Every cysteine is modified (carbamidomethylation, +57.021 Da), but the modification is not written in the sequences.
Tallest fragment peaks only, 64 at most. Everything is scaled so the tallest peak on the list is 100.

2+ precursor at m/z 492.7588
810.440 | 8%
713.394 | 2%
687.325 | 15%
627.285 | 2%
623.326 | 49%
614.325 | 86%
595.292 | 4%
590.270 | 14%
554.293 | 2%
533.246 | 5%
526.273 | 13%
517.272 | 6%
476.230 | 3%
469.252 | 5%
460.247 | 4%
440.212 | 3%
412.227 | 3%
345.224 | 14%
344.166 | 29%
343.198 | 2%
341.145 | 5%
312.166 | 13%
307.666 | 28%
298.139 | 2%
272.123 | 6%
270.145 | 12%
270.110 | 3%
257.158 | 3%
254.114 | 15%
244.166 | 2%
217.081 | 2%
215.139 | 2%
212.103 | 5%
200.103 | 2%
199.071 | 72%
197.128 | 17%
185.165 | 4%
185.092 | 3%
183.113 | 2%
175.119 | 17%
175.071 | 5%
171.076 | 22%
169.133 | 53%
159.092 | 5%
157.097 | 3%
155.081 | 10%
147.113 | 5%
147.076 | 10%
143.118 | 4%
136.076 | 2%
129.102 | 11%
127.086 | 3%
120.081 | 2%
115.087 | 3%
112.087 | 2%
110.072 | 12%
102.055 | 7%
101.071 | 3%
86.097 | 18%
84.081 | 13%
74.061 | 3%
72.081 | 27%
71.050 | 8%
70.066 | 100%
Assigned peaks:
ion	m/z
imm. P	70.066
y6	614.325
internal PV-CO	169.133
y6++	307.666
imm. V	72.081
y1	175.119
internal PV	197.128
b3-H2O	254.114
y3	345.224
a2	147.076
internal PG	155.081
y8	810.440
y5	517.272
b3	272.123
b2	175.071
internal PGDA	341.145
y4	460.247
internal PG-CO	127.086
internal PGDAV	440.212
internal PGD	270.110
y2-NH3	257.158
internal SP-CO	157.097
internal SP	185.092
imm. R-NH3	112.087
y7	713.394
Top candidate: SSPVPGDAVR
Assignment confidence: 0.99
Modifications: none
Calculated monoisotopic mass: 983.5036 Da
Intensity explained: 53%
Cleavages seen: 7 of 9
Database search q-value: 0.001
Source protein: Filamin B (FLNB, A0A8C0PEU4)
Location: 885-894
Organism: Canis lupus
Neutral mass: 983.503 Da
Termini: one end was not made by the enzyme
Stretches of unproven order: A8-V9

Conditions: The sample was taken from Canis lupus familiaris. Digest: trypsin. Instrument | Q Exactive Plus.